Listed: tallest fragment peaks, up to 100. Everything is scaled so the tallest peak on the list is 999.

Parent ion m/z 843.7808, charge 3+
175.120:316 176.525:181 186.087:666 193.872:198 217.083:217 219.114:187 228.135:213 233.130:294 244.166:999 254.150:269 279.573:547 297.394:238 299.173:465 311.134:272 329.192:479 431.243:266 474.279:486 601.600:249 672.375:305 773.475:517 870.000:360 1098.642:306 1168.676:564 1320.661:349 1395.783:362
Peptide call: ANINVEQAFM(ox)NLAQAILNKTPGR (confidence 0.90)
Molecular formula: C109H181N33O34S | Calculated mass: 2528.3169 Da | Explained intensity: 34% | Cleavages seen: 7 of 22 | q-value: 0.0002 | Organism: Elysia crispata | Order taken from the database: A1-N2, N4-M10, N11-L12, A13-L17, N18-T20, P21-G22
Peak labels:
b2 186.087
y11 1168.676
y3 329.192
b3 299.173
y13 1395.783
y1 175.120
y6 672.375

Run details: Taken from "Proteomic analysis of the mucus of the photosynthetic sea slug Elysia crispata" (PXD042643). The sample was prepared from Elysia crispata. Recorded for this sample: material: mucus; time: adult. Enzymatic digestion was performed using trypsin. These are HCD spectra acquired on Q Exactive.